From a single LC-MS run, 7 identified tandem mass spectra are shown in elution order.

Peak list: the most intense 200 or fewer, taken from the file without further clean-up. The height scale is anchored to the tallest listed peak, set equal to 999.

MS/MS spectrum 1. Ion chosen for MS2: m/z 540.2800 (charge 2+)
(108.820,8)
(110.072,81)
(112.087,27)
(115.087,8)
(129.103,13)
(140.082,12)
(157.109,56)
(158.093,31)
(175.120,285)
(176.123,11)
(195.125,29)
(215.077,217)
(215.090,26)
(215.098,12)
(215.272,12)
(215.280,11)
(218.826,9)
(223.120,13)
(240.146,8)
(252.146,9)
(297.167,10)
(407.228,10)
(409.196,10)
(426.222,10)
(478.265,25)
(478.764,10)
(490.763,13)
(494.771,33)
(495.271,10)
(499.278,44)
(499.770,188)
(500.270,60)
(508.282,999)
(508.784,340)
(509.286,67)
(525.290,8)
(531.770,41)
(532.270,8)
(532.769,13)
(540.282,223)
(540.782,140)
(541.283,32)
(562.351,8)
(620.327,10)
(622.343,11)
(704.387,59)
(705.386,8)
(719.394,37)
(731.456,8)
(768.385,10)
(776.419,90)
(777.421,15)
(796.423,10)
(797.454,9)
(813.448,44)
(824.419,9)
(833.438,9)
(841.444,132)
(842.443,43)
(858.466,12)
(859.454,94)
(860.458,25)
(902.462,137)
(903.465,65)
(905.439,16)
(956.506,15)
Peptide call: RM[Oxidation]GPPVGGHR
Confidence in the match: 90%
Next best: -
Monoisotopic mass: 1078.5454 Da | Matched intensity: 72% | Backbone bonds with an ion: 7 of 9 | Organism: Homo sapiens | Order not shown by the fragments: R1-M2
Peak annotations:
y1: 175.120
y4: 426.222
y5: 525.290
y6: 622.343
y7: 719.394
y8: 776.419
b8: 768.385
b9: 905.439
y1-H2O: 157.109
y1-NH3: 158.093
y4-NH3: 409.196
y9-CH4SO: 859.454
b2-CH4SO: 240.146
b3-CH4SO: 297.167
b8-CH4SO: 704.387
b9-CH4SO: 841.444
parent-CH4SO++: 508.282
parent-NH3++: 531.770
parent++: 540.282
Imm-H: 110.072
Imm-R-NH3: 112.087
y1 13C: 176.123
parent-CH4SO++ 13C: 508.784
parent-CH4SO++ 13C2: 509.286
parent-NH3++ 13C: 532.270
parent++ 13C: 540.782
parent++ 13C2: 541.283
b8-CH4SO 13C: 705.386
y8 13C: 777.421
b9-CH4SO 13C: 842.443
y9-CH4SO 13C: 860.458

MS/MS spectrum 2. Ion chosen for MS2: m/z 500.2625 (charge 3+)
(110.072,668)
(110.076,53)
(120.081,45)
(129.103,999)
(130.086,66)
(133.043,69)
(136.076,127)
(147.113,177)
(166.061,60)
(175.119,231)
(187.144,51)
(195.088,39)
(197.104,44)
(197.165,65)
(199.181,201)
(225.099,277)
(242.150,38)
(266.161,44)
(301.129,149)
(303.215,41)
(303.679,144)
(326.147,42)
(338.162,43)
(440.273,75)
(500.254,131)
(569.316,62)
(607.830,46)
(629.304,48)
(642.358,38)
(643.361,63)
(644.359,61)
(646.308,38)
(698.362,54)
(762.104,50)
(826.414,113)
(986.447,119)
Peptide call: KITGLC[Carbamidomethyl]QEEHRK
Confidence in the match: 99%
Next best: -
Monoisotopic mass: 1497.7722 Da | Matched intensity: 54% | Backbone bonds with an ion: 8 of 11 | Organism: Homo sapiens | Order not shown by the fragments: K1-I2, T3-L5
Peak annotations:
y1: 147.113
y2: 303.215
y3: 440.273
y4: 569.316
y5: 698.362
y6: 826.414
y7: 986.447
y10++: 629.304
y1-H2O: 129.103
y1-NH3: 130.086
Imm-H: 110.072
Imm-C(cam): 133.043

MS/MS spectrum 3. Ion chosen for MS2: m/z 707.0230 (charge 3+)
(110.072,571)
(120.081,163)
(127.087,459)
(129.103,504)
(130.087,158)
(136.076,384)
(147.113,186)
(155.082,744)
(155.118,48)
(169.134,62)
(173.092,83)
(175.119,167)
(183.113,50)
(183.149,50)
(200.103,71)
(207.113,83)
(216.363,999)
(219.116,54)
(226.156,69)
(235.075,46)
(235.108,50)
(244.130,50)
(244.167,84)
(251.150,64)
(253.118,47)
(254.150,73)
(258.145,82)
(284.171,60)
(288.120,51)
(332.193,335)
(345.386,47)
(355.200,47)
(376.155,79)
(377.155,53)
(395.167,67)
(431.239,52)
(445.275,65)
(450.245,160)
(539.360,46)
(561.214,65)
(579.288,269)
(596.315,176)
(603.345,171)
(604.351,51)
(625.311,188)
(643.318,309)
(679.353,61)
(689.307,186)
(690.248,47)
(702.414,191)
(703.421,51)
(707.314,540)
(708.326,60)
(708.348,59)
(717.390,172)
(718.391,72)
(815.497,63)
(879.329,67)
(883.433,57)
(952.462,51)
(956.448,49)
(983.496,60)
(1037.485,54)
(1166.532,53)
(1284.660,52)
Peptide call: GPVTALC[Carbamidomethyl]HC[Carbamidomethyl]NGHLVSAIGQK
Confidence in the match: 90%
Next best: -
Monoisotopic mass: 2118.0463 Da | Matched intensity: 40% | Backbone bonds with an ion: 9 of 19 | Organism: Homo sapiens | Order not shown by the fragments: G1-P2, A5-H12, S15-A16, G18-Q19
Peak annotations:
y1: 147.113
y3: 332.193
y4: 445.275
y6: 603.345
y7: 702.414
y8: 815.497
b2: 155.082
b3: 254.150
b4: 355.200
y1-H2O: 129.103
y1-NH3: 130.087
y2-NH3: 258.145
a2: 127.087
a3: 226.156
Imm-H: 110.072
y6 13C: 604.351
y7 13C: 703.421

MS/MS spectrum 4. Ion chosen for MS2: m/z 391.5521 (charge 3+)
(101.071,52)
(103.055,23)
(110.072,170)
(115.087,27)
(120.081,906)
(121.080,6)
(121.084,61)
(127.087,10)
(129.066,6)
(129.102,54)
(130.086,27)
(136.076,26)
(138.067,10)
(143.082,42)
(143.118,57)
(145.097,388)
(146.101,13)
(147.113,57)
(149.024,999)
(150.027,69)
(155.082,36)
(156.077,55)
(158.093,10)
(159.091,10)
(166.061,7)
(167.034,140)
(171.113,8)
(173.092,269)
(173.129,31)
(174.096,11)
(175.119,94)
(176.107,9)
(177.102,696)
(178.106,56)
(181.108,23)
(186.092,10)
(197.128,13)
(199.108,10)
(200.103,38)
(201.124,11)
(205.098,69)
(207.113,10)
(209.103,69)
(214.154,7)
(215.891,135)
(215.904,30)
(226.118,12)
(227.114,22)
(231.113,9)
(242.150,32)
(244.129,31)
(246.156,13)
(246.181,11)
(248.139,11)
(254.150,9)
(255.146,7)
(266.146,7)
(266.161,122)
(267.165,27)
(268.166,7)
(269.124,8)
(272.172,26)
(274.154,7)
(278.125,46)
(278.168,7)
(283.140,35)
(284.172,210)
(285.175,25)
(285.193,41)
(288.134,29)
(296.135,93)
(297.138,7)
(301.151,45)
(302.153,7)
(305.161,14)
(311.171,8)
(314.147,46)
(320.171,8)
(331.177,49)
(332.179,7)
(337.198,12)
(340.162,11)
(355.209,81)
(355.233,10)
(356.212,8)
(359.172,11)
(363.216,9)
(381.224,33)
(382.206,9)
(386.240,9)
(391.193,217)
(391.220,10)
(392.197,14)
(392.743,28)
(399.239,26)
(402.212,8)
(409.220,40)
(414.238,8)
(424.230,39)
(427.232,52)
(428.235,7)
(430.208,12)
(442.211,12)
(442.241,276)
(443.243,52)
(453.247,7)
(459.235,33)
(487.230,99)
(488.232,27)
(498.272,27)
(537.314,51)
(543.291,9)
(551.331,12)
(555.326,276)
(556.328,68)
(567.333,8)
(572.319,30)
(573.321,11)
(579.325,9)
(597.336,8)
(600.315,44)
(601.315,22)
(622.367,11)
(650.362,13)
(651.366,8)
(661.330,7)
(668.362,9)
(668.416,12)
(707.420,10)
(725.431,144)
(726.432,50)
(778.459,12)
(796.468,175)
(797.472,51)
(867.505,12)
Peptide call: GFTAAGILSAHK
Confidence in the match: 99%
Next best: -
Monoisotopic mass: 1171.6350 Da | Matched intensity: 67% | Backbone bonds with an ion: 10 of 11 | Organism: Homo sapiens | Order not shown by the fragments: G1-F2
Peak annotations:
y1: 147.113
y2: 284.172
y3: 355.209
y4: 442.241
y5: 555.326
y5++: 278.168
y6: 668.416
y7: 725.431
y7++: 363.216
y8: 796.468
y9: 867.505
b2: 205.098
y1-H2O: 129.102
y1-NH3: 130.086
y2-H2O: 266.161
y3-H2O: 337.198
y4-H2O: 424.230
y5-H2O: 537.314
y7-H2O: 707.420
y8-H2O: 778.459
b3-H2O: 288.134
b4-H2O: 359.172
b5-H2O: 430.208
b6-H2O: 487.230
b7-H2O: 600.315
a2: 177.102
internal AG-CO: 101.071
internal AA-CO: 115.087
internal AG: 129.066
internal AA: 143.082
internal GI-CO: 143.118
internal TA-CO: 145.097
internal TA-H2O: 155.082
internal GI: 171.113
internal TA: 173.092
internal LS-CO: 173.129
internal AH-CO: 181.108
internal AAG: 200.103
internal LS: 201.124
internal AH: 209.103
internal TAA-H2O: 226.118
internal AGI: 242.150
internal TAA: 244.129
internal SAH-H2O: 278.125
internal SAH: 296.135
internal TAAG: 301.151
internal AGIL: 355.233
internal LSAH: 409.220
Imm-H: 110.072
Imm-F: 120.081
Imm-F 13C: 121.084
internal TA-CO 13C: 146.101
internal TA 13C: 174.096
a2 13C: 178.106
y2-H2O 13C: 267.165
y2-H2O 13C2: 268.166
y2 13C: 285.175
internal SAH 13C: 297.138
internal TAAG 13C: 302.153
y3 13C: 356.212
y4 13C: 443.243
b6-H2O 13C: 488.232
y5 13C: 556.328
b7-H2O 13C: 601.315
y7 13C: 726.432
y8 13C: 797.472

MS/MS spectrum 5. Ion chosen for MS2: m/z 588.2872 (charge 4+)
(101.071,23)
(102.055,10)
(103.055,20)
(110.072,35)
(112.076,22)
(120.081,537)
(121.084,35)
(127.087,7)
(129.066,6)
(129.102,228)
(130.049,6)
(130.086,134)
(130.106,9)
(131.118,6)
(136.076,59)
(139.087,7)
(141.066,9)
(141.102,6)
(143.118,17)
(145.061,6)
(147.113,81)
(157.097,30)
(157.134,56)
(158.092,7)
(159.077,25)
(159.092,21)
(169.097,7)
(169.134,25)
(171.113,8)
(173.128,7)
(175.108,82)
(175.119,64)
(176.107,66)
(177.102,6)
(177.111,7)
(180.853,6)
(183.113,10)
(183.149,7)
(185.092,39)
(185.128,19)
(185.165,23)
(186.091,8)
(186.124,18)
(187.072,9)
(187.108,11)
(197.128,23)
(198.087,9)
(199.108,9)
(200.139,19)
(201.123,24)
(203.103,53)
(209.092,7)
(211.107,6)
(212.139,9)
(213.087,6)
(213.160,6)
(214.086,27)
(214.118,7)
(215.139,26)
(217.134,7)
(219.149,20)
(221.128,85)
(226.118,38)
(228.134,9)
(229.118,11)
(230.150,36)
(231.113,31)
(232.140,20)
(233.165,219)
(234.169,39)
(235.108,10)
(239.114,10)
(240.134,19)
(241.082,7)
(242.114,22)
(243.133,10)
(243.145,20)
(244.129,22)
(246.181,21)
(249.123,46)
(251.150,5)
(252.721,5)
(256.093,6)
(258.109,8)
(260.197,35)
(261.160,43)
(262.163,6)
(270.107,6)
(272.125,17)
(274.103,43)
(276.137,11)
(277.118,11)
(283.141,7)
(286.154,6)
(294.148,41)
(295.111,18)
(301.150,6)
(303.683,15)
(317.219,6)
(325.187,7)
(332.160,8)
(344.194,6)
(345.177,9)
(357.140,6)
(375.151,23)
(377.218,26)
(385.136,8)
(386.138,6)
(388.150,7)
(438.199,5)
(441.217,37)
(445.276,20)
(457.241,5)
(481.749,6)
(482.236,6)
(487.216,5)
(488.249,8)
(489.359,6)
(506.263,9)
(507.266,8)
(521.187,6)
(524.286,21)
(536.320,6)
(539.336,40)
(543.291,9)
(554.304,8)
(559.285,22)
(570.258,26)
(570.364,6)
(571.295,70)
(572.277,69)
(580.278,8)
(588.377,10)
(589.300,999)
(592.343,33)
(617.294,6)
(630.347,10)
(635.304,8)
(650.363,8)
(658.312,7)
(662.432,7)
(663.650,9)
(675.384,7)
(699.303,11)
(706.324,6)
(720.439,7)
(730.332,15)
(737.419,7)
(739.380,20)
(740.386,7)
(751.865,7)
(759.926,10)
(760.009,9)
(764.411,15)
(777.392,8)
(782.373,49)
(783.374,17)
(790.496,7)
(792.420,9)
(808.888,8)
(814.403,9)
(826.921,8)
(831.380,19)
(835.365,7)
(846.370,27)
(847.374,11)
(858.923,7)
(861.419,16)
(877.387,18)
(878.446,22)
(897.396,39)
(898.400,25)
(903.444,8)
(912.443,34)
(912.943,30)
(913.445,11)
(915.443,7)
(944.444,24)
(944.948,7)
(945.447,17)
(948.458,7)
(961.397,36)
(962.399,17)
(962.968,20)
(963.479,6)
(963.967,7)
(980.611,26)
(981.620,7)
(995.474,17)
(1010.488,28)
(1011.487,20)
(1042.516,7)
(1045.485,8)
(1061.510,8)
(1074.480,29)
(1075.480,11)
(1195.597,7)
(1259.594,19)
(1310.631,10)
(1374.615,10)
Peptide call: IFTTGDVNKDGKLDFEEFM[Oxidation]K
Confidence in the match: 99%
Next best: -
Monoisotopic mass: 2349.1199 Da | Matched intensity: 40% | Backbone bonds with an ion: 16 of 19 | Organism: Homo sapiens | Order not shown by the fragments: I1-F2, G5-D6, G11-K12
Peak annotations:
y1: 147.113
y2: 294.148
y3: 441.217
y4: 570.258
y5: 699.303
y6: 846.370
y7: 961.397
y8: 1074.480
y10: 1259.594
y11: 1374.615
y12++: 751.865
y13++: 808.888
y16++: 944.444
y17+++: 663.650
y18++: 1045.485
b2: 261.160
b6: 635.304
y1-H2O: 129.102
y1-NH3: 130.086
y2-CH4SO: 230.150
y2-H2O: 276.137
y2-NH3: 277.118
y3-CH4SO: 377.218
y4-CH4SO: 506.263
y6-CH4SO: 782.373
y7-CH4SO: 897.396
y8-CH4SO: 1010.488
y10-CH4SO: 1195.597
y11-CH4SO: 1310.631
y16-CH4SO++: 912.443
b3-H2O: 344.194
b6-H2O: 617.294
b8-NH3: 831.380
a2: 233.165
internal TGD-H2O: 256.093
internal GDV: 272.125
internal TGD: 274.103
internal KDG: 301.150
internal TTGD: 375.151
internal DVNK: 457.241
internal DFEE: 521.187
Imm-E: 102.055
Imm-F: 120.081
Imm-F 13C: 121.084
y1-H2O 13C: 130.106
a2 13C: 234.169
b2 13C: 262.163
y6-CH4SO 13C: 783.374
y6 13C: 847.374
y7-CH4SO 13C: 898.400
y16-CH4SO++ 13C: 912.943
y16-CH4SO++ 13C2: 913.445
y16++ 13C: 944.948
y7 13C: 962.399
y8-CH4SO 13C: 1011.487
y8 13C: 1075.480

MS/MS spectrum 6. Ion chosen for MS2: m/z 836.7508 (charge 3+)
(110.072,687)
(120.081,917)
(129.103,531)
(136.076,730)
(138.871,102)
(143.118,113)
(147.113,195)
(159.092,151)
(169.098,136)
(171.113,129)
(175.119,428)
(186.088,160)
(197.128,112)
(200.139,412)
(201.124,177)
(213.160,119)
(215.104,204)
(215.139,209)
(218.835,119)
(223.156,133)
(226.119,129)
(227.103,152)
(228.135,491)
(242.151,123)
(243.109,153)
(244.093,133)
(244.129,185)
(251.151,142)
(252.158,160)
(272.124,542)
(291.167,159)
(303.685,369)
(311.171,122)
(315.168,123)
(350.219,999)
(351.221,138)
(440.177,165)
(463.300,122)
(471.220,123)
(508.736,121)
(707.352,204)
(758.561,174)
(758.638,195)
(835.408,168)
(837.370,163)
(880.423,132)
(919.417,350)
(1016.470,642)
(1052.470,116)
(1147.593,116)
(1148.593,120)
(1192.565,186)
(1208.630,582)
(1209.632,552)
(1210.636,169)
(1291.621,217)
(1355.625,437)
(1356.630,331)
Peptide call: VDGANINITAAIYDEIQQEM[Oxidation]KR
Confidence in the match: 90%
Next best: -
Monoisotopic mass: 2507.2326 Da | Matched intensity: 25% | Backbone bonds with an ion: 6 of 21 | Organism: Homo sapiens | Order not shown by the fragments: V1-D2, A4-I12, D14-Q17, Q18-K21
Peak annotations:
y1: 175.119
y5: 707.352
y9: 1192.565
y10: 1355.625
y20++: 1147.593
b2: 215.104
b3: 272.124
b5-NH3: 440.177
a3: 244.129
internal GAN: 243.109
internal DGA: 244.093
Imm-Y: 136.076
y10 13C: 1356.630

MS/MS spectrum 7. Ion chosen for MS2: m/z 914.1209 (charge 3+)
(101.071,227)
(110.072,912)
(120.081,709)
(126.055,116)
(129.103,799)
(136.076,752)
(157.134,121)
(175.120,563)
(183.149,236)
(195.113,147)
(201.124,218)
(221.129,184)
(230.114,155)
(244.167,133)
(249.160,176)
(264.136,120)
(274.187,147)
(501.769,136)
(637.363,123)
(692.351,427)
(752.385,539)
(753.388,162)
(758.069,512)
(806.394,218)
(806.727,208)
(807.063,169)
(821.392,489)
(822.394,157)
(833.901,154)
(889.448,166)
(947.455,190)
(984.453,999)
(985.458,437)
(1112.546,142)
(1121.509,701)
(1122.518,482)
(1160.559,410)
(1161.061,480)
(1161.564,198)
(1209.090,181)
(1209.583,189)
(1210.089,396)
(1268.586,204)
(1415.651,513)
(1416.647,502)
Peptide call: [Gln->pyro-Glu]-QVLPPSELLDHLFFHYEFQNQR
Confidence in the match: 90%
Next best: -
Monoisotopic mass: 2739.3445 Da | Matched intensity: 71% | Backbone bonds with an ion: 10 of 21 | Organism: Homo sapiens | Order not shown by the fragments: Q1-L3, P5-L8, L9-L12, F18-Q21
Peak annotations:
y1: 175.120
y5: 692.351
y6: 821.392
y7: 984.453
y8: 1121.509
y9: 1268.586
y10: 1415.651
y14++: 947.455
y18++: 1160.559
y19++: 1209.090
y19+++: 806.394
internal PP: 195.113
Imm-Q: 101.071
Imm-H: 110.072
Imm-F: 120.081
Imm-Y: 136.076
y19+++ 13C: 806.727
y19+++ 13C2: 807.063
y6 13C: 822.394
y7 13C: 985.458
y8 13C: 1122.518
y18++ 13C: 1161.061
y18++ 13C2: 1161.564
y19++ 13C: 1209.583
y19++ 13C2: 1210.089
y10 13C: 1416.647

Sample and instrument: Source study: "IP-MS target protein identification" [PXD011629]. The enzyme used for digestion was trypsin. Ion dissociation was performed by HCD.